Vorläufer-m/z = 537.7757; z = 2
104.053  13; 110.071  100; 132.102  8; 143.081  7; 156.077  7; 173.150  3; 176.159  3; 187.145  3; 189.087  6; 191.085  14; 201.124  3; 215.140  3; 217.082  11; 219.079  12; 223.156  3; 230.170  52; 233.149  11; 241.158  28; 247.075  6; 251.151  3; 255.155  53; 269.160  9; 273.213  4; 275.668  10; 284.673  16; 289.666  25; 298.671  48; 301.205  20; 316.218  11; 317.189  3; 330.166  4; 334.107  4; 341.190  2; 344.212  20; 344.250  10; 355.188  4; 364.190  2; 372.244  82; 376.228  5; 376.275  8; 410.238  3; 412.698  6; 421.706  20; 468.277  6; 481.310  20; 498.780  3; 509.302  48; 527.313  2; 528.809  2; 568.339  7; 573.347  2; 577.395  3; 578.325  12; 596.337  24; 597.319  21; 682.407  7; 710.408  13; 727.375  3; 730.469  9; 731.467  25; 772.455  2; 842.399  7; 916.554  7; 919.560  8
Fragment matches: 132.102 y1 +L, 233.149 y2 +T, 301.205 b1 +[TMT6plex]-A, 372.244 b2 +A, 509.302 b3 +H, 596.337 b4 +S, 298.671 b4^2, 727.375 b5 +M, 364.190 b5^2, 842.399 b6 +D, 421.706 b6^2, 215.140 y2-H2O, 330.166 y3-H2O, 578.325 b4-H2O, 289.666 b4-H2O^2, 355.188 b5-H2O^2, 412.698 b6-H2O^2, 273.213 a1, 344.250 a2, 481.310 a3, 568.339 a4, 189.087 int(DT-CO), 191.085 int(SM-CO), 217.082 int(DT), 219.079 int(SM), 247.075 int(MD), 334.107 int(SMD), 104.053 M immonium, 110.071 H immonium, 230.170 intact tag
Possible peptides:
- [TMT6plex]-AAHSMDTL	confident, 99%
Theoretical neutral mass: 1073.5378 Da
Precursor error: -0.9 ppm
Share of listed intensity explained: 66%
Source protein: Acyl-CoA dehydrogenase family member 11 (ACAD11, Q709F0)
Taxon: Homo sapiens
Specificity: one end was not made by the enzyme
Order taken from the database: none

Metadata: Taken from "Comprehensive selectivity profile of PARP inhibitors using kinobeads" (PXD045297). Species of origin: Homo sapiens. The sample: material: lysate mix of HEK293, K-562, HepG2 cells and placenta; method: kinobeads pull-down, TMT labelled. Cleaved with trypsin.